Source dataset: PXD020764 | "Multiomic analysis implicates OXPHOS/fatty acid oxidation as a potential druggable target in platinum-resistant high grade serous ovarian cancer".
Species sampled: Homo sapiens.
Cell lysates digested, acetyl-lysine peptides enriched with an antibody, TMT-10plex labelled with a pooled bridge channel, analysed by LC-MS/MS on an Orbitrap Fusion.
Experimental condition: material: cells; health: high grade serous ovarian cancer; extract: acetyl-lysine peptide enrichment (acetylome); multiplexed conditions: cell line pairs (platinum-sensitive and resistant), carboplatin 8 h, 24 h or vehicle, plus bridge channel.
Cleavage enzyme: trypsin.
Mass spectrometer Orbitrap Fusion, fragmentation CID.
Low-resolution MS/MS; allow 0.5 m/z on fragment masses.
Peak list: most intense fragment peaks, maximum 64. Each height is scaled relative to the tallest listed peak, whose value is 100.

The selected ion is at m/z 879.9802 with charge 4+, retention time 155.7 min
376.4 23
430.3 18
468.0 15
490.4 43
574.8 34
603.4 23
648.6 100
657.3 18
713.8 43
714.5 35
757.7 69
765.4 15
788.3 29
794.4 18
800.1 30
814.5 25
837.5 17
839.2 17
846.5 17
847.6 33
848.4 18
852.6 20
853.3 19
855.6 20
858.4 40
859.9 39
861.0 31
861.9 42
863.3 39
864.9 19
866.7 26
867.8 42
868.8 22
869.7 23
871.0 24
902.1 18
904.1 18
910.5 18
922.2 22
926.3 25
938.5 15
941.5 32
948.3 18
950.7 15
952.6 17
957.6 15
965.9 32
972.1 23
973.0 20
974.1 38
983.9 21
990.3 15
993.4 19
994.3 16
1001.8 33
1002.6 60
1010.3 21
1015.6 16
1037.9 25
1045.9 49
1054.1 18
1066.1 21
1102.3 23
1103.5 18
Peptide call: [+229.1629]-TVPPAVTGITFLSGGQSEEEASINLNAINK[+229.1629] at M+1
P(correct): 0.85
Competing matches: anything else [0.15]
Monoisotopic mass: 3514.8925 Da
Explained intensity: 21%
Cleavages seen: 13 of 29
Organism: Homo sapiens
Precursor neutral mass: 3515.892 Da (M+1 peak)
Peak identities: 376.4 [y1]; 430.3 [b2]; 490.4 [y2]; 603.4 [y3]; 788.3 [y5]; 794.4 [b6]; 814.5 [b15++]; 837.5 [y13++]; 922.2 [b17++]; 952.6 [b8]; 1001.8 [y17++]; 1015.6 [y7]; 1045.9 [y18++]; 1102.3 [y19++]